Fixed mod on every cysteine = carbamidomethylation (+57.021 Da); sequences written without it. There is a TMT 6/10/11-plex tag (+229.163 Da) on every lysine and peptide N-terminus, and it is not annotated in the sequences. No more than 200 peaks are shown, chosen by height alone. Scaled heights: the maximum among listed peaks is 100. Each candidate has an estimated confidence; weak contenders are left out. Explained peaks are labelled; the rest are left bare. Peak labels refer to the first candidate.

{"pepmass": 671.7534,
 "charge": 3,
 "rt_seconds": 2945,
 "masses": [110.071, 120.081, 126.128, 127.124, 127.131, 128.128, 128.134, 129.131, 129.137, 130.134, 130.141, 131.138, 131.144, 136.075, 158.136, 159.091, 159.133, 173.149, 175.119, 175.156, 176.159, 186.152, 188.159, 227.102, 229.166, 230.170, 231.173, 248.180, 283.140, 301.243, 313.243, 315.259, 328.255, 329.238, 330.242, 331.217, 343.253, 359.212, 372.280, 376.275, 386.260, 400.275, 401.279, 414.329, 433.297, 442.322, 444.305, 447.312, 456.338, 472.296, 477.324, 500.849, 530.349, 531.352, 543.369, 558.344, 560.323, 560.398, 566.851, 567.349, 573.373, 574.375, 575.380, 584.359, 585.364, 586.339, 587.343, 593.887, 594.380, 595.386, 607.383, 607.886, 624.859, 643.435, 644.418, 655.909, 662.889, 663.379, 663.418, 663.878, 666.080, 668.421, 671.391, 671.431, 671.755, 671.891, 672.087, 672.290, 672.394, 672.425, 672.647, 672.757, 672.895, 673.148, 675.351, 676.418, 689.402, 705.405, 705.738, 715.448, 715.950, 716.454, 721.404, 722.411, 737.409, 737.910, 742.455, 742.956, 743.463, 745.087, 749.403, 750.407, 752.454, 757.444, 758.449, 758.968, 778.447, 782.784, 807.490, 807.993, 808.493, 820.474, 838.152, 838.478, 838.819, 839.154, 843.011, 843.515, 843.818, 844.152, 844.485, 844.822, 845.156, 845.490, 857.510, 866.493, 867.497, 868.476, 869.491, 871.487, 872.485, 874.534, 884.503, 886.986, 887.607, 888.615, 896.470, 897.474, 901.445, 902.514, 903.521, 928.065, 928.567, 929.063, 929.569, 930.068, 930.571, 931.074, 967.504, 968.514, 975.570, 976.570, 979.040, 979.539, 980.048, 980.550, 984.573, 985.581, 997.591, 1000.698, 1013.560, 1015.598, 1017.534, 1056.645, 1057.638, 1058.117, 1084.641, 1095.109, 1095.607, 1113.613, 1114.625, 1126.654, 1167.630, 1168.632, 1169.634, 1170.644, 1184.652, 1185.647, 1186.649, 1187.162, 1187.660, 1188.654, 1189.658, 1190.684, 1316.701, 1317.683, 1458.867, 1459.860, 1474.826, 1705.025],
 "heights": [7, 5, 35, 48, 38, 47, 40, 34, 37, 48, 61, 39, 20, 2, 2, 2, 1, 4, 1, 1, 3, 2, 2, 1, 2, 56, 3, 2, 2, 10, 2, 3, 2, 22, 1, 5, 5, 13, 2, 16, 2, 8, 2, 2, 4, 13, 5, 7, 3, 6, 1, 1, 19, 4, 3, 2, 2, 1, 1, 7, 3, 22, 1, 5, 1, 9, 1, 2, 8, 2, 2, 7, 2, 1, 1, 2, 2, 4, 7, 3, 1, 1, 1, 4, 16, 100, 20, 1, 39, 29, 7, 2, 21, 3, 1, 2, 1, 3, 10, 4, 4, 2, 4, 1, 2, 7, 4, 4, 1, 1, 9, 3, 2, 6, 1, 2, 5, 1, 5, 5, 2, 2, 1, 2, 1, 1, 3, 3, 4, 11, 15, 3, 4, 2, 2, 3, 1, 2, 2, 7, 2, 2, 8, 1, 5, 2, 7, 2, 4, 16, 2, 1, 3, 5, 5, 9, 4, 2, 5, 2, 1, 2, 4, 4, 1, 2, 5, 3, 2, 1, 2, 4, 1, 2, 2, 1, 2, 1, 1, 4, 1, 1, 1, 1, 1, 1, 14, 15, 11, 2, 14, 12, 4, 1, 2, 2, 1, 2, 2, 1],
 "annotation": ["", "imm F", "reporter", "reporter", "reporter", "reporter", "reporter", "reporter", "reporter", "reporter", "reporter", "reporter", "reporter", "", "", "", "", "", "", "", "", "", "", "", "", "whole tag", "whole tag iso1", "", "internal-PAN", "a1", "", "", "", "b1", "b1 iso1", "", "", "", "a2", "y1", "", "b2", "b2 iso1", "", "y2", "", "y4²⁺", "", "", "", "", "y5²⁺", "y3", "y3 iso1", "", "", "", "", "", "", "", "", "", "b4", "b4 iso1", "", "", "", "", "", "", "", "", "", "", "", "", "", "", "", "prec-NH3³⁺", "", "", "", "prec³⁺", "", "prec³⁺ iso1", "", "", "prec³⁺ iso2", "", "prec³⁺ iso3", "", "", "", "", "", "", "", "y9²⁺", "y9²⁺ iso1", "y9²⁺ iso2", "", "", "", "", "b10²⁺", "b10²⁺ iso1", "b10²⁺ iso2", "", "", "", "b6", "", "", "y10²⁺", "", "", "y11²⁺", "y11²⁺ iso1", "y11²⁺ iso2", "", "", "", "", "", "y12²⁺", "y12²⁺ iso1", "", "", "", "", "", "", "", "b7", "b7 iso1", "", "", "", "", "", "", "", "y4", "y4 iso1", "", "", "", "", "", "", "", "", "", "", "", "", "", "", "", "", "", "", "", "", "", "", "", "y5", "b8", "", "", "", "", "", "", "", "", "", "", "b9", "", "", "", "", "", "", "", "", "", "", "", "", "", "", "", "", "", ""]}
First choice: VAPSPANFIKPGK - near certain
PTMs: only the fixed ones
Molecular formula: C86[13C]12H160N19[15N]3O22
Precursor error: -0.4 ppm
Share of listed intensity explained: 51%
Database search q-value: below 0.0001
Protein's organism: Mus musculus
Order taken from the database: P5-A6
Probable second peptide in the scan: ELNYFAK [z=2] - y2 = 447.312, b2 = 472.296, b3 = 586.339, y3 = 594.380, b4 = 749.403, y4 = 757.444, y5 = 871.487, b5 = 896.470, b6 = 967.504, y6 = 984.573

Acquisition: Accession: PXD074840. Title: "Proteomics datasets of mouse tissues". organism=Mus musculus. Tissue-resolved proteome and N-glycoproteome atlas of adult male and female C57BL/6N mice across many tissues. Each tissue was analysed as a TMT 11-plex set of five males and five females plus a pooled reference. The proteins were cleaved with trypsin. The peptide ions were fragmented by HCD; the mass spectrometer was Orbitrap Exploris 240.